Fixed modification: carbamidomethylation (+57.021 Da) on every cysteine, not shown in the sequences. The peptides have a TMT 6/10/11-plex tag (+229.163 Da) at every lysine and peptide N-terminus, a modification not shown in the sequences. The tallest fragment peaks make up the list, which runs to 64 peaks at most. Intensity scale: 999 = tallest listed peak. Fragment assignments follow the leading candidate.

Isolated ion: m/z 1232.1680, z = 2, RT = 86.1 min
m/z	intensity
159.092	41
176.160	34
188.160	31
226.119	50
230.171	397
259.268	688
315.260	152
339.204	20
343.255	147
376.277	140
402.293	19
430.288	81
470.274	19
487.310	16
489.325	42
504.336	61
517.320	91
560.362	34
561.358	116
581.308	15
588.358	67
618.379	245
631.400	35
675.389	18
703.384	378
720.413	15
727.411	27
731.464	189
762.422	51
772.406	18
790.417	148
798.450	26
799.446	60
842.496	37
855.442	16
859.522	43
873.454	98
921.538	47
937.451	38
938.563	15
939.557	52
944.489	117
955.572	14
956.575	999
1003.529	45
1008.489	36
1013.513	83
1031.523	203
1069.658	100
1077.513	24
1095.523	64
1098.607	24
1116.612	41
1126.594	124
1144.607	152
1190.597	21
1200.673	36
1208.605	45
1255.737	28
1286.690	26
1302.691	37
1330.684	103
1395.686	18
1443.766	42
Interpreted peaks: immonium W = 159.09 | internal-PQ = 226.12 | intact tag = 230.17 | a1 = 315.26 | internal-IPQ = 339.20 | b1 = 343.26 | y1 = 376.28 | a2 = 402.29 | b2 = 430.29 | y2-17 = 487.31 | a3 = 489.33 | y2 = 504.34 | b3 = 517.32 | a4 = 560.36 | y3 = 561.36 | internal-PQLGGQ = 581.31 | b4 = 588.36 | y4 = 618.38 | a5 = 675.39 | b5 = 703.38 | y5 = 731.46 | a6 = 762.42 | b6-18 = 772.41 | b6 = 790.42 | y6-17 = 842.50 | y6 = 859.52 | b7-64 = 873.45 | b7 = 937.45 | y7-17 = 939.56 | b8-64 = 944.49 | y7 = 956.58 | b8 = 1008.49 | b9-64 = 1031.52 | y8 = 1069.66 | b9-18 = 1077.51 | b9 = 1095.52 | b10-64 = 1144.61 | b10-18 = 1190.60 | b10 = 1208.61 | y9 = 1255.74 | b11-64 = 1330.68 | b12-64 = 1443.77
Rank 1: ISSADSM[Oxidation]ASLWIPQLGGQK
Chance of being right: 99%
Next best: n/a
Chemical formula: C103[13C]8H181N25[15N]2O33S | Theoretical neutral mass: 2462.3245 Da | Cleavages seen: 18 of 18 | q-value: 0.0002 | Source protein: Quinol oxidase subunit 2 (qoxA, P34957) | Position in protein: 169-187 | Order not shown by the fragments: none

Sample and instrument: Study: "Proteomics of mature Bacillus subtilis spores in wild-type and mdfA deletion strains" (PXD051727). The biological material was derived from Bacillus subtilis PY79. The sample: strain: PY79; material: mature spores; extract: high pH reversed-phase peptide fraction; fraction: 7. Digestion was done with trypsin. Measured on Orbitrap Fusion.